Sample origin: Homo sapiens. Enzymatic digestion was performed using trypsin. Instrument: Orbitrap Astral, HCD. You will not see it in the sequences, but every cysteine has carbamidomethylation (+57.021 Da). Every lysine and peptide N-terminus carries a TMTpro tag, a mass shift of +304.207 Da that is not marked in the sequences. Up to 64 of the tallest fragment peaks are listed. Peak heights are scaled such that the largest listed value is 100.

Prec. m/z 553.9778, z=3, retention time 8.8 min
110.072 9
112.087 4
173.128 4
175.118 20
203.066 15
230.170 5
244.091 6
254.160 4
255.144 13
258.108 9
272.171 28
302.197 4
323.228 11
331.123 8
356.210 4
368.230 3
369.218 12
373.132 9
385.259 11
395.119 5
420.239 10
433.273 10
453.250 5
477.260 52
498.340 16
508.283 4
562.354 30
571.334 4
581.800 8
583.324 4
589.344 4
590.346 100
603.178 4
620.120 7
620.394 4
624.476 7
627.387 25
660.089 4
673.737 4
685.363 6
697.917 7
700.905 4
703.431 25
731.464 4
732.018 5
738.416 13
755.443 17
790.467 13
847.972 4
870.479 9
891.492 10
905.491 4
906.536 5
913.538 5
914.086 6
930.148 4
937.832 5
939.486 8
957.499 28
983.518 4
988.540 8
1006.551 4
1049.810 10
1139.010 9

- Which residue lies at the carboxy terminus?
  R, arginine.

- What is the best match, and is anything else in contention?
  N(deam)GIISDQELLPR
Confidence in the match: 99%

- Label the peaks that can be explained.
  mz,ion
112.09,R-NH3 immonium
175.12,y1
203.07,int(SD)
244.09,int(DQ)
254.16,y2-H2O
255.14,y2-NH3
258.11,int(QE)
272.17,y2
331.12,int(SDQ)
368.23,y3-NH3
369.22,y6-H2O++
385.26,y3
420.24,b1
477.26,b2
498.34,y4
562.35,a3
583.32,y10-H2O++
590.35,b3
627.39,y5
703.43,b4
738.42,y6-NH3
755.44,y6
790.47,b5
870.48,y7
905.49,b6
939.49,y8-H2O
957.50,y8

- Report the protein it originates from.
  Myotubularin-related protein 10 (MTMR10, Q9NXD2), residues 593 to 604.

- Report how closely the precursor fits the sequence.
  The calculated m/z is 553.9794, so the error is -2.9 ppm.